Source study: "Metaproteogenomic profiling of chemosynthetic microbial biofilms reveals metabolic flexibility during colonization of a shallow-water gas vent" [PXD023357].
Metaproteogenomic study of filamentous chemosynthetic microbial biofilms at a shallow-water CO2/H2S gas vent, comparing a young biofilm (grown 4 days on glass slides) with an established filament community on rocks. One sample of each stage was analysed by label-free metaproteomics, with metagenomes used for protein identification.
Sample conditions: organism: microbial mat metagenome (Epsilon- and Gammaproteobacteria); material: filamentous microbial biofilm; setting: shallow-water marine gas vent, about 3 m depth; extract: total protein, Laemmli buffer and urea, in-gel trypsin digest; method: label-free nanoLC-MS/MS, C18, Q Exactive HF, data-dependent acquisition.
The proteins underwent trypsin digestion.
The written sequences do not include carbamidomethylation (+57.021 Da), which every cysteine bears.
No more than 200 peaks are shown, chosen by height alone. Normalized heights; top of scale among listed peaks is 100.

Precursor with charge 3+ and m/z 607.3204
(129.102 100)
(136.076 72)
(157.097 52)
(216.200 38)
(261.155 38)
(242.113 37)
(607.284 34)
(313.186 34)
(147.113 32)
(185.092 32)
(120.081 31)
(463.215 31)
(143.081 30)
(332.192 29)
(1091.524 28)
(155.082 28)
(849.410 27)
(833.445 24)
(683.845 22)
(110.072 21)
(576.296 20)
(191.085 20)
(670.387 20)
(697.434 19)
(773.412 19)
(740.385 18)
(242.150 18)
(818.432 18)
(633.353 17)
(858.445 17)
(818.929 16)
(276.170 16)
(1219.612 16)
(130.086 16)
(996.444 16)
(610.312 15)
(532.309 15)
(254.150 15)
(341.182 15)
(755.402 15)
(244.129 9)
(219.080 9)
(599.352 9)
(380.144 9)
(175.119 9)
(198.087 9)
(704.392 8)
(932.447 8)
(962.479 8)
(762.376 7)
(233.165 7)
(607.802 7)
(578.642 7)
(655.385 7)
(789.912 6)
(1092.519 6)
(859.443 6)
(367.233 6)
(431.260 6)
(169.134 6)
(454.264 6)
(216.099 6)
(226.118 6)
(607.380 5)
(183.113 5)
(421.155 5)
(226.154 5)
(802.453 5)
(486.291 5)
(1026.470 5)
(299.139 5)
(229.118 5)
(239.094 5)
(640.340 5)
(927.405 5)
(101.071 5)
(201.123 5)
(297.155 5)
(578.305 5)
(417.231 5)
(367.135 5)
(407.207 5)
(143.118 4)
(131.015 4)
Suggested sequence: SPGVIFKEEEATTVANK
Confidence in the match: 0.99
Modified residues: none | Error: +1.7 ppm | Bond coverage: 16 of 16
Ions assigned: 129.102: y1-18; 157.097: a2; 261.155: y2; 242.113: b3; 313.186: a4; 147.113: y1; 185.092: b2; 120.081: Imm-F; 332.192: y3; 1091.524: y10; 155.082: int(PG); 833.445: y8; 683.845: y12(2+); 740.385: y13(2+); 818.432: y15(2+); 633.353: y6; 858.445: y16-17(2+); 818.929: y15(2+) M+1; 276.170: int(FK); 1219.612: y11; 130.086: y1-17; 610.312: y11(2+); 532.309: y5; 254.150: int(PGV); 341.182: b4; 244.129: y2-17; 704.392: y7; 962.479: y9; 578.642: y16(3+) M+1; 789.912: y14(2+); 1092.519: y10 M+1; 367.233: int(PGVI); 431.260: y4; 454.264: b5; 183.113: int(TV-18); 201.123: int(TV); 578.305: y16(3+)